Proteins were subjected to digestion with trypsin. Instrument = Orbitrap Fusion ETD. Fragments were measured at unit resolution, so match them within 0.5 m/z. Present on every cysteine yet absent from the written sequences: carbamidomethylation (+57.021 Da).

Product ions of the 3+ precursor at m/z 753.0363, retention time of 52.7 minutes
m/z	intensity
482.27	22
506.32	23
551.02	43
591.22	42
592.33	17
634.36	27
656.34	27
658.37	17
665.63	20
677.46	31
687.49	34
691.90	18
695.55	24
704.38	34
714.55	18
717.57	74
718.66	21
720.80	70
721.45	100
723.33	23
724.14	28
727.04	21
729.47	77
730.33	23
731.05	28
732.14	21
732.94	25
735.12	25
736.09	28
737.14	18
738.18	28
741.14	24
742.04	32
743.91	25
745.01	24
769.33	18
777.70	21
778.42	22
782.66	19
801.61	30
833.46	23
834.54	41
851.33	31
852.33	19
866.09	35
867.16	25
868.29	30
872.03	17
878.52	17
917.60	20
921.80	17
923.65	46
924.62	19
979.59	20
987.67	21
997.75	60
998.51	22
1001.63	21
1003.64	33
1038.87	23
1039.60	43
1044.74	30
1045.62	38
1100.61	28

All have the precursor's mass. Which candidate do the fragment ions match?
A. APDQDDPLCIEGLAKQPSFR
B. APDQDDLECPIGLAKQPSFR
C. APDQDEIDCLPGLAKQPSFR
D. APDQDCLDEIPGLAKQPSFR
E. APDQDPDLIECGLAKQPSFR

C

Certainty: 99%
Peak assignments: y4 at 506.32 | y5 at 634.36 | y7 at 833.46 | y9 at 1003.64 | y10 at 1100.61 | y10(2+) at 551.02 | y12(2+) at 687.49 | y14(2+) at 801.61 | y15(2+) at 866.09 | y16(2+) at 923.65 | y17(2+) at 987.67 | y19(3+) at 729.47 | b7 at 769.33 | b6 or b12(2+) at 656.34